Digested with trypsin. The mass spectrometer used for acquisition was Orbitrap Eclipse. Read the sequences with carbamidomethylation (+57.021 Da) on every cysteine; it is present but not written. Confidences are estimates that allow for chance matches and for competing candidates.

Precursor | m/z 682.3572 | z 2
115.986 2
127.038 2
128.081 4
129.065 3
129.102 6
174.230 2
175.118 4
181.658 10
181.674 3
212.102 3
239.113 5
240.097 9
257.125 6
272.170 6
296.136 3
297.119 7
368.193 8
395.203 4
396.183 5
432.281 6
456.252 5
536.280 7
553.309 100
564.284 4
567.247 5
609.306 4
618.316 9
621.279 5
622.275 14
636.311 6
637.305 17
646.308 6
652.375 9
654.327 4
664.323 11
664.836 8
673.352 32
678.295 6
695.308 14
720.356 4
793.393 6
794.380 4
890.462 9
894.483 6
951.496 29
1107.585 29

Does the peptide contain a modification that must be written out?
No, none.

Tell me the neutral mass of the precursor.
1362.700 Da = 2 × (m/z − 1.00728).

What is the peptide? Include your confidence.
#1 QQGVGNQVPPSPR [99%]

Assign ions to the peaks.
y1 = 175.12, y2 = 272.17, y4 = 456.25, y5 = 553.31, y6 = 652.38, y8 = 894.48, y9 = 951.50, y11 = 1107.59, y12++ = 618.32, b2 = 257.13, y5-NH3 = 536.28, b2-H2O = 239.11, b2-NH3 = 240.10, b3-H2O = 296.14, b3-NH3 = 297.12, b4-H2O = 395.20, b4-NH3 = 396.18, b6-NH3 = 567.25, b7-NH3 = 695.31, b8-H2O = 793.39, b8-NH3 = 794.38, precursor-H2O++ = 673.35